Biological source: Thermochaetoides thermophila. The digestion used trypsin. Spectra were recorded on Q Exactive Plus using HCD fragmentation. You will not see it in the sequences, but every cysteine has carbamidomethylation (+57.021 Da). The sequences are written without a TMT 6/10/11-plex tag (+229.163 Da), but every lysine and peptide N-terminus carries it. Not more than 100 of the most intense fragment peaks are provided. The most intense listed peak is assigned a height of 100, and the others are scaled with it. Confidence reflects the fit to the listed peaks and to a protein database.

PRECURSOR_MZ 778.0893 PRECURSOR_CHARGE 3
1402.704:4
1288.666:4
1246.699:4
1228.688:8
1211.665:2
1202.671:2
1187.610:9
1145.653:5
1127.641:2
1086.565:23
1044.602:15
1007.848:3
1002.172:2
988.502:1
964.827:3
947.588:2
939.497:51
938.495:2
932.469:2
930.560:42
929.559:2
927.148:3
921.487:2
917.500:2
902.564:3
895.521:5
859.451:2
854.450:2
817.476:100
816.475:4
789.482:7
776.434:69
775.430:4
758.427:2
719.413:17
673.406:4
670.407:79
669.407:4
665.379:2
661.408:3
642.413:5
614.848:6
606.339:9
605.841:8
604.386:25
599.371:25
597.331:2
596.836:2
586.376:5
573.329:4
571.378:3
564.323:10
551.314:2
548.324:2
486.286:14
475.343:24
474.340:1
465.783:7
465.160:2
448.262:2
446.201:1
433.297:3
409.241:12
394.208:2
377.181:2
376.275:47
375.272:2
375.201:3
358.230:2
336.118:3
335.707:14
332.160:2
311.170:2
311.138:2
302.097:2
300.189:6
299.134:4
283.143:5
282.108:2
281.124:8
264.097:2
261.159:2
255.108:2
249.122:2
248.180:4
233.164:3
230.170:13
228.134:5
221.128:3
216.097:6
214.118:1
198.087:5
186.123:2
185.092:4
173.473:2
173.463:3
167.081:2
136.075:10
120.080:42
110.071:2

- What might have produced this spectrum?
  GAQLAFINTTFYGDEVK
P(correct): 99%

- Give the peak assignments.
  - 120.080: immonium F
- 136.075: immonium Y
- 198.087: int NT-H2O
- 216.097: int NT
- 221.128: int TF-CO
- 228.134: int IN
- 230.170: whole tag
- 233.164: int FI-CO
- 249.122: int TF
- 261.159: int FI
- 283.143: int FY-CO
- 302.097: int GDE
- 311.138: int FY
- 336.118: int YGD
- 358.230: b2
- 375.201: int FIN
- 376.275: y1
- 465.160: int YGDE
- 475.343: y2
- 486.286: b3
- 571.378: a4
- 586.376: y3-H2O
- 599.371: b4
- 604.386: y3
- 642.413: a5
- 670.407: b5
- 719.413: y4
- 758.427: y5-H2O
- 776.434: y5
- 789.482: a6
- 817.476: b6
- 902.564: a7
- 921.487: y6-H2O
- 930.560: b7
- 939.497: y6
- 1044.602: b8
- 1086.565: y7
- 1127.641: b9-H2O
- 1145.653: b9
- 1187.610: y8
- 1228.688: b10-H2O
- 1246.699: b10
- 1288.666: y9
- 1402.704: y10

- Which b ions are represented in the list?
  b2, b3, b4, b5, b6, b7, b8, b9 and b10.